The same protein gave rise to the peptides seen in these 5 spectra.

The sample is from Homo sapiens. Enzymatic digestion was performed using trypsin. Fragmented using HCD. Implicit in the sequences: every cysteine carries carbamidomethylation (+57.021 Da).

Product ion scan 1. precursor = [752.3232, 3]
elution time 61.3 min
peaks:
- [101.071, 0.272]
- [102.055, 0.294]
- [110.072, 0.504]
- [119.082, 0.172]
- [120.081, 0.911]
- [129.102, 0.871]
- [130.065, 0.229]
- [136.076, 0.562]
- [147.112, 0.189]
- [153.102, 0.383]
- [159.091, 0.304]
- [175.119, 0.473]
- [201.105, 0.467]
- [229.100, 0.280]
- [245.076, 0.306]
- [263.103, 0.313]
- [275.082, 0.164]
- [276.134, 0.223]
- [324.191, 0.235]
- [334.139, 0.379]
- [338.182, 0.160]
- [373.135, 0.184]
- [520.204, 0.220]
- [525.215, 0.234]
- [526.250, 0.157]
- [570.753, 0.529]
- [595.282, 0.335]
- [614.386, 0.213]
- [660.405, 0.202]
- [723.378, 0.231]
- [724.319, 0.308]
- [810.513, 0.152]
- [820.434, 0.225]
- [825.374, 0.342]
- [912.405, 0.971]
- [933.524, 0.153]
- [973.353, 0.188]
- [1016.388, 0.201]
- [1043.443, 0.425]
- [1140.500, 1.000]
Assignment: FDAYFQEDVPMSTEEQYR
ID confidence: very high
Fragment ions: {"y(1)": 175.119, "y(2)": 338.182, "y(4)": 595.282, "y(5)": 724.319, "y(6)": 825.374, "y(7)": 912.405, "y(8)": 1043.443, "y(9)": 1140.500, "y(9)²⁺": 570.753, "b(2)": 263.103, "b(3)": 334.139, "b(8)": 1016.388, "PM-CO internal": 201.105, "PM internal": 229.100, "ED internal": 245.076, "FQ internal": 276.134, "QED internal": 373.135, "FQED internal": 520.204, "Q immonium": 101.071, "E immonium": 102.055, "F immonium": 120.081, "Y immonium": 136.076}

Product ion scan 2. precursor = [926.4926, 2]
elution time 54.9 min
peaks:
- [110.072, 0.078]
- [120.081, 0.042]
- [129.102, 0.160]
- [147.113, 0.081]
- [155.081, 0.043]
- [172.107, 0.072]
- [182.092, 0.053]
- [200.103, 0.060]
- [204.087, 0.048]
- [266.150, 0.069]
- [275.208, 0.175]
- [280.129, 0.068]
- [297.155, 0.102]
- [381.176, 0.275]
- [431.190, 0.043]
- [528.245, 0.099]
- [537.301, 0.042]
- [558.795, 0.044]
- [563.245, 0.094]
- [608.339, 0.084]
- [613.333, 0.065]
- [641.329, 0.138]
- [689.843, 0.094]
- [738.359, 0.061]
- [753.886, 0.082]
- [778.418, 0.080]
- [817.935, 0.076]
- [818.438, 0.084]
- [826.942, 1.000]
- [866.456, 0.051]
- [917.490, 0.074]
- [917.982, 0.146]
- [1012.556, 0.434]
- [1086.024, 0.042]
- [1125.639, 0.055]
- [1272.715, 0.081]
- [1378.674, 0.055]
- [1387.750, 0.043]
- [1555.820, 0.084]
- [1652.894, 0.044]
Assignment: QAPPADFIPAHVAFDKK
ID confidence: very high
Fragment ions: {"y(1)": 147.113, "y(2)": 275.208, "y(4)": 537.301, "y(5)": 608.339, "y(9)": 1012.556, "y(10)": 1125.639, "y(11)": 1272.715, "y(14)": 1555.820, "y(14)²⁺": 778.418, "y(15)²⁺": 826.942, "b(2)": 200.103, "b(3)": 297.155, "y(1)-H2O": 129.102, "y(15)-H2O²⁺": 817.935, "b(2)-H2O": 182.092, "b(3)-NH3": 280.129, "b(6)-NH3": 563.245, "a(2)": 172.107, "p-H2O²⁺": 917.490, "p-NH3²⁺": 917.982, "APP internal": 266.150, "PPAD internal": 381.176, "PADF internal": 431.190, "PPADF internal": 528.245, "PPADFI internal": 641.329, "H immonium": 110.072, "F immonium": 120.081, "y(15)-H2O²⁺ isotope": 818.438}

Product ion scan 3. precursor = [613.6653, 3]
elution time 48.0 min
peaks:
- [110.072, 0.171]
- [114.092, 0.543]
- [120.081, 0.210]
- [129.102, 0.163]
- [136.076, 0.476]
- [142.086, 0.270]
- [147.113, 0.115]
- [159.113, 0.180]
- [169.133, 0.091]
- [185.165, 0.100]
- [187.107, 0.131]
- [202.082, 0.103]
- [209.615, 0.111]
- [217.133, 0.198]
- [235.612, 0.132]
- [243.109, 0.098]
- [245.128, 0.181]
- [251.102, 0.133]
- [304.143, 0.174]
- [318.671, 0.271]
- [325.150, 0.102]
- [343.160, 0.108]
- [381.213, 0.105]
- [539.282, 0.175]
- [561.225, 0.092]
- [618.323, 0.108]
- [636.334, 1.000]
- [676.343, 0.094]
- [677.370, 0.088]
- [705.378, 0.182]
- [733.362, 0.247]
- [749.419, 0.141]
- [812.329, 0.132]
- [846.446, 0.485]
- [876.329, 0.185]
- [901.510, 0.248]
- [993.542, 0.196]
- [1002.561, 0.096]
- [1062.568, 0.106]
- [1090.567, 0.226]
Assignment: (ac)-VSNPVHGLPFLPGTSFK
ID confidence: very high
Fragment ions: {"y(1)": 147.113, "y(3)": 381.213, "y(6)": 636.334, "y(6)²⁺": 318.671, "y(7)": 749.419, "y(9)": 993.542, "b(1)": 142.086, "b(3)": 343.160, "b(5)": 539.282, "b(6)": 676.343, "b(7)": 733.362, "b(8)": 846.446, "b(10)": 1090.567, "y(1)-H2O": 129.102, "y(6)-H2O": 618.323, "b(3)-H2O": 325.150, "a(1)": 114.092, "a(10)": 1062.568, "SN internal": 202.082, "PF-CO internal": 217.133, "PF internal": 245.128, "H immonium": 110.072, "F immonium": 120.081}

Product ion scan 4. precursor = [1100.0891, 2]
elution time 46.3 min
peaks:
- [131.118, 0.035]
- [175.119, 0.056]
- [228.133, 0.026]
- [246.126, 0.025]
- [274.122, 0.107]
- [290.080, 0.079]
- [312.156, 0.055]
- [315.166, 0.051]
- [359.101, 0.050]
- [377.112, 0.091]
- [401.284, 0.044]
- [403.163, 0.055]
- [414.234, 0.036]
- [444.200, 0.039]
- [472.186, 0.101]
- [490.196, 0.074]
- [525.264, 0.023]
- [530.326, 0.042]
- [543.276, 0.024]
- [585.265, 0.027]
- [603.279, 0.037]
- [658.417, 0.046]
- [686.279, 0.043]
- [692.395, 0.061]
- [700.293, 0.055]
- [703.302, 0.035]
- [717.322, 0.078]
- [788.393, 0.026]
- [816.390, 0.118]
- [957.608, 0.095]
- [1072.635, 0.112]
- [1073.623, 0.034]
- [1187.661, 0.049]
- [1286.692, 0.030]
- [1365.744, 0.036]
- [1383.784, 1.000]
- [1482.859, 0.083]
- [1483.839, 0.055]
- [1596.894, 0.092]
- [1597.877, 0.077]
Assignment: ICESLNVPVDDSLVKELIR
ID confidence: very high
Fragment ions: {"y(1)": 175.119, "y(3)": 401.284, "y(4)": 530.326, "y(8)": 957.608, "y(9)": 1072.635, "y(10)": 1187.661, "y(12)": 1383.784, "y(12)²⁺": 692.395, "y(13)": 1482.859, "y(14)": 1596.894, "b(2)": 274.122, "b(3)": 403.163, "b(4)": 490.196, "b(5)": 603.279, "b(6)": 717.322, "b(7)": 816.390, "b(4)-H2O": 472.186, "b(5)-H2O": 585.265, "b(6)-NH3": 700.293, "a(2)": 246.126, "a(7)": 788.393, "LN internal": 228.133, "CE internal": 290.080, "PVD internal": 312.156, "SLN internal": 315.166, "CES-H2O internal": 359.101, "CES internal": 377.112, "SLNV internal": 414.234}

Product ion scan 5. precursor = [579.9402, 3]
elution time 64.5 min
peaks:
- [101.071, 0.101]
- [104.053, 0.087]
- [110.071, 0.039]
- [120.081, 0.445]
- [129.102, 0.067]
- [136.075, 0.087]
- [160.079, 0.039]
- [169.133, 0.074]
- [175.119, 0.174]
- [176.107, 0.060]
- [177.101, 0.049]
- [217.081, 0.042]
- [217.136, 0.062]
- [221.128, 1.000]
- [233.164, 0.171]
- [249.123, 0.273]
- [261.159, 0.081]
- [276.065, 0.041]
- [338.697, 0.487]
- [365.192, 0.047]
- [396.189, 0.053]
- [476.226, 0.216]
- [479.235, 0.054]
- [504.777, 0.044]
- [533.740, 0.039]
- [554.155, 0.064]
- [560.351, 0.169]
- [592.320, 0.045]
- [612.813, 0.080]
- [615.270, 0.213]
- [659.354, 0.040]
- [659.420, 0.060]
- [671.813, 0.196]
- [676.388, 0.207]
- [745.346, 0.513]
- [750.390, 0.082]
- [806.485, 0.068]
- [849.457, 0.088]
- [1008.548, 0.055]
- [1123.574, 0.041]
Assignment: TFFIYDCDPFTRR
ID confidence: very high
Fragment ions: {"y(1)": 175.119, "y(5)": 676.388, "y(5)²⁺": 338.697, "y(7)²⁺": 476.226, "y(8)²⁺": 533.740, "y(9)²⁺": 615.270, "y(10)²⁺": 671.813, "y(11)²⁺": 745.346, "b(2)": 249.123, "b(3)": 396.189, "a(2)": 221.128, "FI-CO internal": 233.164, "FI internal": 261.159, "DC internal": 276.065, "YDCD internal": 554.155, "F immonium": 120.081, "Y immonium": 136.075}

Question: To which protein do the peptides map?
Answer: EF-hand domain-containing protein 1 (EFHC1, Q5JVL4).

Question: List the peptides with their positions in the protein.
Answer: VSNPVHGLPFLPGTSFK (2-18), QAPPADFIPAHVAFDKK (79-95), FDAYFQEDVPMSTEEQYR (99-116), TFFIYDCDPFTRR (341-353), ICESLNVPVDDSLVKELIR (602-620).

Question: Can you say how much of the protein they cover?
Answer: Residues covered: 84; residues in the protein: 640; coverage: 13%.